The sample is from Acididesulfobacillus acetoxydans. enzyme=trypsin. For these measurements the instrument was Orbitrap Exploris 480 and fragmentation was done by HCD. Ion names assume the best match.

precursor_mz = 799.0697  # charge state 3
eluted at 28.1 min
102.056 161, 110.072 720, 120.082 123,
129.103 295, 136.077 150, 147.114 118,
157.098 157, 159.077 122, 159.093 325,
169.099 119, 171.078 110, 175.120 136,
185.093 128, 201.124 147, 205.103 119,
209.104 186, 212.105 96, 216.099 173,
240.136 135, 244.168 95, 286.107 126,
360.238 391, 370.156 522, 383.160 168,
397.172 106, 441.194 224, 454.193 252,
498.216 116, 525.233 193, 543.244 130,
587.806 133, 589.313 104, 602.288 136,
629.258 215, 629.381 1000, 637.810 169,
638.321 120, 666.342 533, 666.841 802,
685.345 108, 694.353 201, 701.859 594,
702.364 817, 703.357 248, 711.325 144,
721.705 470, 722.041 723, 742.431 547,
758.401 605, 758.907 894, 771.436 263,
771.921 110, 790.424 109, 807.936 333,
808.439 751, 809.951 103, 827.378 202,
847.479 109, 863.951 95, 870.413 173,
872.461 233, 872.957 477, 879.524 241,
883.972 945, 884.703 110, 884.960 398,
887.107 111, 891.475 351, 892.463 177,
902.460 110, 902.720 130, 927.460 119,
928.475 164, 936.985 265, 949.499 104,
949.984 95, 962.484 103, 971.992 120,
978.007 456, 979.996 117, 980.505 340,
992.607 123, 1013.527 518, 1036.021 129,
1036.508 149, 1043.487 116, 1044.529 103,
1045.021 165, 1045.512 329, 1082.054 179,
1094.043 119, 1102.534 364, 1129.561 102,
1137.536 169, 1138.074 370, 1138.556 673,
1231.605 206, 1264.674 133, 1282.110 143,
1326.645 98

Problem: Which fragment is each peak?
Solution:
ion	m/z
y1	175.120
y5	629.381
y7	879.524
y8	992.607
y15++	883.972
y16++	949.499
y17++	978.007
y18++	1013.527
y19++	1082.054
y19+++	721.705
b3	370.156
b4	441.194
b5	498.216
b6	629.258
b15++	827.378
b20-NH3++	1102.534
a2	205.103
imm. E	102.056
imm. H	110.072
imm. F	120.082
y19+++ isotope	722.041

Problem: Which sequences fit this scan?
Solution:
1) TMHAGMPQGPEHELHIPLPFR: 99%